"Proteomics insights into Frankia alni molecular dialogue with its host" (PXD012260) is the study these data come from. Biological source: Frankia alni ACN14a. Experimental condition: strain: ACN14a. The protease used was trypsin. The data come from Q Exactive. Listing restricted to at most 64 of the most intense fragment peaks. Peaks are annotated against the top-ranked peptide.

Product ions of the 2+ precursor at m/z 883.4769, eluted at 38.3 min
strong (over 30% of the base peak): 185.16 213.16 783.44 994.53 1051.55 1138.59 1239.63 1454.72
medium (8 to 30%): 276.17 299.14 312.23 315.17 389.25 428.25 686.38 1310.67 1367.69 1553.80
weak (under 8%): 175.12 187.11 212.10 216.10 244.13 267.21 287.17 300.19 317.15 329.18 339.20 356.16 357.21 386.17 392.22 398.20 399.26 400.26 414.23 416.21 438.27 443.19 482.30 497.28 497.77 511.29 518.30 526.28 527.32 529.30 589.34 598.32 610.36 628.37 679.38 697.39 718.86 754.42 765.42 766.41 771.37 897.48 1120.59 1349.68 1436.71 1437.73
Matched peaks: 175.12 -> y1, 276.17 -> y2, 389.25 -> y3, 518.30 -> y4, 686.38 -> y6, 783.44 -> y7, 897.48 -> y8, 994.53 -> y9, 497.77 -> y9^2, 1051.55 -> y10, 526.28 -> y10^2, 1138.59 -> y11, 1239.63 -> y12, 1310.67 -> y13, 1367.69 -> y14, 1454.72 -> y15, 1553.80 -> y16, 213.16 -> b2, 312.23 -> b3, 399.26 -> b4, 527.32 -> b6, 628.37 -> b7, 765.42 -> y7-18, 766.41 -> y7-17, 1349.68 -> y14-18, 1436.71 -> y15-18, 718.86 -> y15-18^2, 438.27 -> b5-18, 610.36 -> b7-18, 697.39 -> b8-18, 754.42 -> b9-18, 185.16 -> a2, 187.11 -> internal-VS, 212.10 -> internal-PN, 216.10 -> internal-SGA, 244.13 -> internal-VSG, 315.17 -> internal-VSGA, 317.15 -> internal-SGAT, 356.16 -> internal-SGPN, 1437.73 -> y15-18 13C
Best candidate: IVVSGATSGPNPPAELTR
Estimated probability: 0.99
Theoretical neutral mass: 1764.9370 Da | Precursor mass error: +1.3 ppm | Protein match: Zinc-containing alcohol dehydrogenase (FRAAL5983, Q0RD65) | Protein positions: 243-260 | Species: Frankia alni | Residues the ladder does not order: I1-V2, P13-A14